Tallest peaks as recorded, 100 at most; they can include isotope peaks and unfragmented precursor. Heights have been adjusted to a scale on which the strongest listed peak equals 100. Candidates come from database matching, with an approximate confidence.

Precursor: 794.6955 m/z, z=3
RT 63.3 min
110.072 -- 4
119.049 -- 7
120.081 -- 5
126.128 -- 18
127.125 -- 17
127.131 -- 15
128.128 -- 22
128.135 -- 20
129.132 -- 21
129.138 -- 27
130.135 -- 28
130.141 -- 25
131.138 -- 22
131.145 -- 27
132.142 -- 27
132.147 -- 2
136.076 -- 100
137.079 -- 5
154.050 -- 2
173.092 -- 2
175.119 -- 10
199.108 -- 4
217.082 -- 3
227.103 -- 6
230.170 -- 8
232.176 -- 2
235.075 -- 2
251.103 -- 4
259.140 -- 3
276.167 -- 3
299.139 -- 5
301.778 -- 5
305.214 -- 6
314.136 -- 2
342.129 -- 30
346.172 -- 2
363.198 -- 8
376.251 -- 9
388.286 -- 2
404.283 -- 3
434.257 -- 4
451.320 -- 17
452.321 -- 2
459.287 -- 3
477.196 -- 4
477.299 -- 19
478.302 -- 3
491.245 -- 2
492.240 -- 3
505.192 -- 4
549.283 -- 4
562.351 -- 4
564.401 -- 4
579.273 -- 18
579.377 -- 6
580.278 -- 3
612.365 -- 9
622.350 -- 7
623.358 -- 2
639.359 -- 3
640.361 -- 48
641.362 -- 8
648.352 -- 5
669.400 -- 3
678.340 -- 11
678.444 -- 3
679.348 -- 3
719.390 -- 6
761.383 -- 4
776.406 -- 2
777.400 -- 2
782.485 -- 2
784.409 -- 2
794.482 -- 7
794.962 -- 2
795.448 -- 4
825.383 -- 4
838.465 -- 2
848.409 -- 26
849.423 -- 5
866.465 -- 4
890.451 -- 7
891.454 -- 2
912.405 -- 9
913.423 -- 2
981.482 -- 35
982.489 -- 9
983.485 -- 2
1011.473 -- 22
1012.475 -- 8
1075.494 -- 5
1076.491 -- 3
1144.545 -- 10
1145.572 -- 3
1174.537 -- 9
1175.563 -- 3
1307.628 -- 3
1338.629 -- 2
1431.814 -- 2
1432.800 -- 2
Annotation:
- 175.119: y1
- 276.167: y2
- 363.198: y3
- 492.240: y4
- 579.273: y5
- 678.340: y6
- 825.383: y7
- 912.405: y8
- 376.251: b1
- 477.299: b2
- 640.361: b3
- 866.465: b5
- 981.482: b6
- 1144.545: b7
- 259.140: y2-NH3
- 346.172: y3-NH3
- 761.383: y7-CH4SO
- 848.409: y8-CH4SO
- 1011.473: y9-CH4SO
- 1174.537: y10-CH4SO
- 459.287: b2-H2O
- 622.350: b3-H2O
- 612.365: a3
- 838.465: a5
- 199.108: internal-PE-CO
- 217.082: internal-SE
- 227.103: internal-PE
- 235.075: internal-SM[+15.9949]
- 251.103: internal-YS
- 342.129: internal-PED
- 505.192: internal-YPED
- 136.076: Imm-Y
- 305.214: cleaved tag
- 126.128: tag reporter
- 127.125: tag reporter
- 127.131: tag reporter
- 128.128: tag reporter
- 128.135: tag reporter
- 129.132: tag reporter
- 129.138: tag reporter
- 130.135: tag reporter
- 130.141: tag reporter
- 131.138: tag reporter
- 131.145: tag reporter
- 132.142: tag reporter
- 132.147: tag reporter
- 137.079: Imm-Y iso1
- 478.302: b2 iso1
- 580.278: y5 iso1
- 623.358: b3-H2O iso1
- 641.362: b3 iso1
- 679.348: y6 iso1
- 982.489: b6 iso1
- 983.485: b6 iso2
- 1012.475: y9-CH4SO iso1
ID: [+304.2071]-ATYPEDYYYSM[+15.9949]VSESTR
Conf.: 99%
Modifications: a TMTpro tag on the N-terminus and oxidation on M11 | Elemental formula: C99[13C]7H153N21[15N]2O37S | Mass error: -2.0 ppm | Bonds covered: 14 of 16 | Order taken from the database: P4-E5

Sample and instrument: Sample origin: Arabidopsis thaliana. Experimental condition: material: seedlings; medium: MS solid medium. Digestion enzyme: trypsin. MS/MS on Q Exactive HF, fragmentation by HCD.